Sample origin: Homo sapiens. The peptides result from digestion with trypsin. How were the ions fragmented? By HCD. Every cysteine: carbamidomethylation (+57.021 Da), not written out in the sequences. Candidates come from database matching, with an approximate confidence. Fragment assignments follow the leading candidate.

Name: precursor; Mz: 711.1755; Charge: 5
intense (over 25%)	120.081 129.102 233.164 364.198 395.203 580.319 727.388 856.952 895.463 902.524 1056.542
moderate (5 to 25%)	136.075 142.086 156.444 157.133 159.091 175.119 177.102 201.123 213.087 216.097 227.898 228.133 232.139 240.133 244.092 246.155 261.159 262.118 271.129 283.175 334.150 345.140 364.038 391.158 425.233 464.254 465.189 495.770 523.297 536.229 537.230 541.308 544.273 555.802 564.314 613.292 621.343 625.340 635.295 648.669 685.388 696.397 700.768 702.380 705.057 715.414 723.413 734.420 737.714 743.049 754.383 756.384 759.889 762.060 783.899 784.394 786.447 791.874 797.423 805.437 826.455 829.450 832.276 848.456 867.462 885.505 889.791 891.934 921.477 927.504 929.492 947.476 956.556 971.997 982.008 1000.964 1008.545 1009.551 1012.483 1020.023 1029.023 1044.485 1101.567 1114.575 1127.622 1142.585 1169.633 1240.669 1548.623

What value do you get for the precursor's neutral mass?
3550.841 Da, calculated as (m/z − 1.00728) × 5.

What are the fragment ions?
120.081: immonium F; 136.075: immonium Y; 142.086: b1; 175.119: y1; 201.123: internal-TV; 216.097: internal-NT; 228.133: internal-LN; 232.139: y2; 233.164: internal-LF-CO; 244.092: internal-NE; 261.159: internal-LF; 271.129: b2; 283.175: internal-PGK; 345.140: internal-NTE; 364.198: y6^2+; 395.203: y3; 464.254: y8^2+; 495.770: b9-H2O^2+; 523.297: y4; 580.319: y5; 613.292: b5; 727.388: y6; 743.049: y20^3+; 762.060: y21^3+; 797.423: y14-H2O^2+; 805.437: b15^2+; 826.455: y7; 856.952: y15^2+; 867.462: a8; 895.463: b8; 921.477: y16^2+; 927.504: y8; 971.997: y17^2+; 1008.545: b9; 1009.551: b9 isotope; 1029.023: y18^2+; 1056.542: y9; 1142.585: y21^2+; 1169.633: y10; 1240.669: y11

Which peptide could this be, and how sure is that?
[Acetyl]-VEADRPGKLFIGGLNTETNEKALETVFGKYGR (confident)

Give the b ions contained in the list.
b1, b2, b5, b8, b9 and b15.

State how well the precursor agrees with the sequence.
By calculation the m/z is 711.1757, which means an error of -0.2 ppm.